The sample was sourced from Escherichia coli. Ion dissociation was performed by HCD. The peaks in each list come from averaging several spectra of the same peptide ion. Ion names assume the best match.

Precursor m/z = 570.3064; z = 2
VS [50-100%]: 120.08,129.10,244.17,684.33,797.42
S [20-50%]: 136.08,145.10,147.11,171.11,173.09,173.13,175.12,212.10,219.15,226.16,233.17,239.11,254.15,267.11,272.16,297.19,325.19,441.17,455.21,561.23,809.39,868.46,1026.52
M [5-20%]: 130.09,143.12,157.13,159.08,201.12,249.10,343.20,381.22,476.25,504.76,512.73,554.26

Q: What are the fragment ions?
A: 147.11 -> y1 +K, 244.17 -> y2 +P, 381.22 -> y3 +H, 684.33 -> y6 +DST, 797.42 -> y7 +I, 868.46 -> y8 +A, 1026.52 -> y10 +GT, 171.11 -> b2 +LG, 272.16 -> b3 +T, 343.20 -> b4 +A, 129.10 -> y1-H2O, 130.09 -> y1-NH3, 226.16 -> y2-H2O, 476.25 -> y9-H2O++, 504.76 -> y10-H2O++, 254.15 -> b3-H2O, 325.19 -> b4-H2O, 143.12 -> a2, 145.10 -> internal-TA-CO, 159.08 -> internal-GT, 173.09 -> internal-TA, 239.11 -> internal-TH, 441.17 -> internal-DSTH

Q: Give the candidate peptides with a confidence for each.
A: LGTAIDSTHPK 0.99